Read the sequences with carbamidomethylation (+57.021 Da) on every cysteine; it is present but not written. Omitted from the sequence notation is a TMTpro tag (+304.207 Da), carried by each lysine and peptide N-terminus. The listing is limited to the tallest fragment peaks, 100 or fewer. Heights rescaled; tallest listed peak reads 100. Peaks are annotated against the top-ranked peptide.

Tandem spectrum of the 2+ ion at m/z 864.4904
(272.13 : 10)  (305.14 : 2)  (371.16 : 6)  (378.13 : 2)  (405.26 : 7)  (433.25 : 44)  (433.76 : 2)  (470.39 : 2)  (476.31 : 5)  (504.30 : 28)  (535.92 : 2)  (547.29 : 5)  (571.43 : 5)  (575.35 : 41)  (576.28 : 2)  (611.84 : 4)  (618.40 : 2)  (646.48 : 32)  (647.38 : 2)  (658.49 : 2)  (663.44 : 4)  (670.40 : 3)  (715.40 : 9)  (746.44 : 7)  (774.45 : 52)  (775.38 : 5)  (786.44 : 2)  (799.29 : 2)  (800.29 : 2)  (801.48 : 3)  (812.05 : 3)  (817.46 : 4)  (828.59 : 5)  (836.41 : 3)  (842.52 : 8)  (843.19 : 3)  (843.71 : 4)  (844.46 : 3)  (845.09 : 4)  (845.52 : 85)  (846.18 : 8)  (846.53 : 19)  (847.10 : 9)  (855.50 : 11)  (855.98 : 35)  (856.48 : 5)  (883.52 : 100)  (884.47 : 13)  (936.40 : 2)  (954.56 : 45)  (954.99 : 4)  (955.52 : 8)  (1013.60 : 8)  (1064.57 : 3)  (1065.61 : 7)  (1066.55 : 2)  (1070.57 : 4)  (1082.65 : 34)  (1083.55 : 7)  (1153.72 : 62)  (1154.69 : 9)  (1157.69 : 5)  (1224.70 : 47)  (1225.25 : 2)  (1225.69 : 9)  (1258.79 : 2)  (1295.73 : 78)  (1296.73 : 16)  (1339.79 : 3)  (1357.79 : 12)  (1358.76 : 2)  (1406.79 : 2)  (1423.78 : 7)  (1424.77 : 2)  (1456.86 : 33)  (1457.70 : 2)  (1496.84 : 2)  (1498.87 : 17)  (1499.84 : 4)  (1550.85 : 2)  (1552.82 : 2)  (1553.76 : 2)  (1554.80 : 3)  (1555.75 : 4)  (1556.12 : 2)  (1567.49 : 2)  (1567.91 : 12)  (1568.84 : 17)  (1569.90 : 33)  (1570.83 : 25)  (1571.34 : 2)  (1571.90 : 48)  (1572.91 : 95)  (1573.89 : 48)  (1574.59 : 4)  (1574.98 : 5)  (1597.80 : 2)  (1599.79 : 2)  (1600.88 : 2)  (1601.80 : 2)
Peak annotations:
  272.13 y2
  371.16 y3
  405.26 a1
  433.25 b1
  470.39 y4
  476.31 a2
  504.30 b2
  547.29 a3
  571.43 y5
  575.35 b3
  576.28 b3 M+1
  618.40 a4
  646.48 b4
  647.38 b4 M+1
  658.49 y6
  715.40 y7
  746.44 a5
  774.45 b5
  775.38 b5 M+1
  817.46 a6
  828.59 b6-NH3
  845.52 b6
  855.98 precursor-H2O^2
  883.52 y9
  884.47 y9 M+1
  954.56 y10
  1013.60 b8
  1064.57 y11-H2O
  1065.61 y11-NH3
  1066.55 y11-NH3 M+1
  1070.57 b9
  1082.65 y11
  1083.55 y11 M+1
  1153.72 y12
  1154.69 y12 M+1
  1157.69 b10
  1224.70 y13
  1258.79 b11
  1295.73 y14
  1296.73 y14 M+1
  1339.79 b12-H2O
  1357.79 b12
  1358.76 b12 M+1
  1456.86 b13
  1457.70 b13 M+1
Best candidate: QAAAQAPAGSTVVPR
P(correct): 99%
Modified residues: only the fixed ones
Calculated monoisotopic mass: 1726.9651 Da
Species: Streptomyces formicae
Observed mass: 1726.966 Da
Order taken from the database: P7-A8, P14-R15

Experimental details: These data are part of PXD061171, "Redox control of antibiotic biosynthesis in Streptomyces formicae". Sample: Streptomyces formicae. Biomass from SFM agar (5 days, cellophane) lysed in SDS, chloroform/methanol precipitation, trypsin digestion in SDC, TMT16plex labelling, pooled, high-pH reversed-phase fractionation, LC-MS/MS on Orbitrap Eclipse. Conditions of this sample: material: whole-cell biomass; medium: SFM agar; time: 5 days growth. Protein digestion was performed with trypsin. For these measurements the instrument was Orbitrap Eclipse and fragmentation was done by CID. MS2 resolution: low (0.5 m/z tolerance).